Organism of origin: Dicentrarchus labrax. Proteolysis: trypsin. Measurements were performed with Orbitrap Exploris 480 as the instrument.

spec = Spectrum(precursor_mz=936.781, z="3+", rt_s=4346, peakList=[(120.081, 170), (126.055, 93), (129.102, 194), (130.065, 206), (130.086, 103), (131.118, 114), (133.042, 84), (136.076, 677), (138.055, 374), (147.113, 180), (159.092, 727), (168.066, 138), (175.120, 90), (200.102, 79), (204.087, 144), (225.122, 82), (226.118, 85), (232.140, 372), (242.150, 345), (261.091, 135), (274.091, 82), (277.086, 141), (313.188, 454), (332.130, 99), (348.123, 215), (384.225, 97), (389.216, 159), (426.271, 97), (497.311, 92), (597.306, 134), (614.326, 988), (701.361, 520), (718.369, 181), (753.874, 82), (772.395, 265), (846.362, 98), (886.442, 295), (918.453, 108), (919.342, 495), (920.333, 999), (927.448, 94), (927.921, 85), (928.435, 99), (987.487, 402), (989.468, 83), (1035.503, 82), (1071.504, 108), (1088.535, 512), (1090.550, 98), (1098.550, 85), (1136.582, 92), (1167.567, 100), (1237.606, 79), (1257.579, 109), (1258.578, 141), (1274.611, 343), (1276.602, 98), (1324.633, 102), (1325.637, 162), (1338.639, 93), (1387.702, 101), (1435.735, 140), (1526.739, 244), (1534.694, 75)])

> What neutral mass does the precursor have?
(m/z − 1.00728) × 3 = 2807.321 Da.

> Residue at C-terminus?
Lysine [K].

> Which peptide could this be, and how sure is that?
1) LQALATEAENGC(cam)YLWTTNASPQNQK | 99%

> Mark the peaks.
147.113 -> y1 +K | 389.216 -> y3 +NQ | 614.326 -> y5 +PQ | 701.361 -> y6 +S | 772.395 -> y7 +A | 886.442 -> y8 +N | 987.487 -> y9 +T | 1088.535 -> y10 +T | 1274.611 -> y11 +W | 1387.702 -> y12 +L | 242.150 -> b2 +LQ | 313.188 -> b3 +A | 426.271 -> b4 +L | 497.311 -> b5 +A | 1098.550 -> b11 | 1258.578 -> b12 +C(cam) | 129.102 -> y1-H2O | 130.086 -> y1-NH3 | 597.306 -> y5-NH3 | 1071.504 -> y10-NH3 | 1257.579 -> y11-NH3 | 225.122 -> b2-NH3 | 200.102 -> internal QA | 226.118 -> internal PQ | 384.225 -> internal QALA | 133.042 -> imm. C(cam) | 136.076 -> imm. Y | 159.092 -> imm. W

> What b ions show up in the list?
b2, b3, b4, b5, b11 and b12.

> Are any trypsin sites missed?
No missed sites.